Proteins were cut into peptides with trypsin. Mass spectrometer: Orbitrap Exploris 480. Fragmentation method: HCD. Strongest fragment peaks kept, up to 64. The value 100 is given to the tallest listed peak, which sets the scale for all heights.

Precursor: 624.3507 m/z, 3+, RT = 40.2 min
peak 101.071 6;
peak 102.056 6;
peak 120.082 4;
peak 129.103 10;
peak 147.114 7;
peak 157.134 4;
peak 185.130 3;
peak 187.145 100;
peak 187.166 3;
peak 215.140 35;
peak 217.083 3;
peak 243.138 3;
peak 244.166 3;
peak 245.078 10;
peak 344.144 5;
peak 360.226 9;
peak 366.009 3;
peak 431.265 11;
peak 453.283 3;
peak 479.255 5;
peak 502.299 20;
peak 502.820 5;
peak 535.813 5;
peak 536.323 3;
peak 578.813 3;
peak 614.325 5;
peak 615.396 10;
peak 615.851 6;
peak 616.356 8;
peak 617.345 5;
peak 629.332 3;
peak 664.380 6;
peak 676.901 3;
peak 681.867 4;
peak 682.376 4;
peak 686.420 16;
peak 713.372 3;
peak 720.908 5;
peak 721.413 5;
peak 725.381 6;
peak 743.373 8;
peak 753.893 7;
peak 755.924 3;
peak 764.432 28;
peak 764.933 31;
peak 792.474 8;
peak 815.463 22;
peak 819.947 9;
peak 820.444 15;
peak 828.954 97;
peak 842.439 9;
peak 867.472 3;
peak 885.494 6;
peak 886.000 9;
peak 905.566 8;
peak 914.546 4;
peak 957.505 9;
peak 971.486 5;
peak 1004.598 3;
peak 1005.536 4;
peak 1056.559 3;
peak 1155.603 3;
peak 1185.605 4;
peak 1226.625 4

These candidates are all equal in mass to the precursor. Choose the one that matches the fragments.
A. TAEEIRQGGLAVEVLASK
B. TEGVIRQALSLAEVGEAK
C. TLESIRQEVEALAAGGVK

C fits best.

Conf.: secure
Fragment ions:
m/z 101.07: immonium Q
m/z 102.06: immonium E
m/z 129.10: y1-H2O
m/z 147.11: y1
m/z 157.13: internal-AL-CO
m/z 185.13: internal-AL
m/z 187.15: a2
m/z 215.14: b2
m/z 217.08: internal-ES
m/z 243.14: y6-NH3++
m/z 360.23: y4
m/z 431.27: y5
m/z 479.26: b8++
m/z 502.30: y6
m/z 615.40: y7
m/z 664.38: y13++
m/z 682.38: b6-H2O
m/z 686.42: y8
m/z 720.91: y14++
m/z 721.41: y14++ 13C
m/z 755.92: y15-NH3++
m/z 764.43: y15++
m/z 764.93: y15++ 13C
m/z 815.46: y9
m/z 819.95: y16-H2O++
m/z 820.44: y16-NH3++
m/z 828.95: y16++
m/z 885.49: y17++
m/z 886.00: y17++ 13C
m/z 914.55: y10
m/z 957.51: b8
m/z 1056.56: b9
m/z 1185.61: b10